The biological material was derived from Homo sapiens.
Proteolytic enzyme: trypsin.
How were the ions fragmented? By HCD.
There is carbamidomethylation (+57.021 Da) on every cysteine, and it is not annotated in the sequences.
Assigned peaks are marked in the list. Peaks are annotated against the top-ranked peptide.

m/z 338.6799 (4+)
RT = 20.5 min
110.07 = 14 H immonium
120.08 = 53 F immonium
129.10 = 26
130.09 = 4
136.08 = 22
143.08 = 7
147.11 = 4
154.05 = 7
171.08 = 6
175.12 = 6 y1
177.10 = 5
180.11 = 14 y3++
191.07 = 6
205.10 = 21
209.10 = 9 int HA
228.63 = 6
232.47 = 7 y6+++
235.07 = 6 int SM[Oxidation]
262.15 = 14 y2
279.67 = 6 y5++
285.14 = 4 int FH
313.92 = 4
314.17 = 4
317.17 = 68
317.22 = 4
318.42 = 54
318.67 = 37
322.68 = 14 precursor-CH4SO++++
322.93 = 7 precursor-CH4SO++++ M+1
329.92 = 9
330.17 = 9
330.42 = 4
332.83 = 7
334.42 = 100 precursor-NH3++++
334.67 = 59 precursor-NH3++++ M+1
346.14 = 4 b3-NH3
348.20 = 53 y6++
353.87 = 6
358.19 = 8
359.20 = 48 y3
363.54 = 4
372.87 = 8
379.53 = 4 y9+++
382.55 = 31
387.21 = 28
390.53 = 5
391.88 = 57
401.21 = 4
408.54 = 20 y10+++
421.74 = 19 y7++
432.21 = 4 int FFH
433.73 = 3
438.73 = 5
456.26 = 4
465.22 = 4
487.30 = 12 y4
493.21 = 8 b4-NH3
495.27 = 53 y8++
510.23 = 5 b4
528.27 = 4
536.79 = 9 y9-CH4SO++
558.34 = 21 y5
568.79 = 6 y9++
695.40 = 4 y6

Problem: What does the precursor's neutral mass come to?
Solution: (m/z − 1.00728) × 4 = 1350.690 Da.

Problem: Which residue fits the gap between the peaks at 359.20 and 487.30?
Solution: Measured gap 128.10 versus residue mass 128.09: a match to lysine (K).

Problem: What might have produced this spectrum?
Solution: {"KSM[Oxidation]FFHAKPSR": "99%"}

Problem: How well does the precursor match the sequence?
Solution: The error is +2.8 ppm relative to the theoretical m/z of 338.6789.

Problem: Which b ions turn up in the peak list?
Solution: b4.

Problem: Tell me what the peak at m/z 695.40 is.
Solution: m/z 695.40 is due to y6, that is, the last 6 residues (HAKPSR), charge 1+.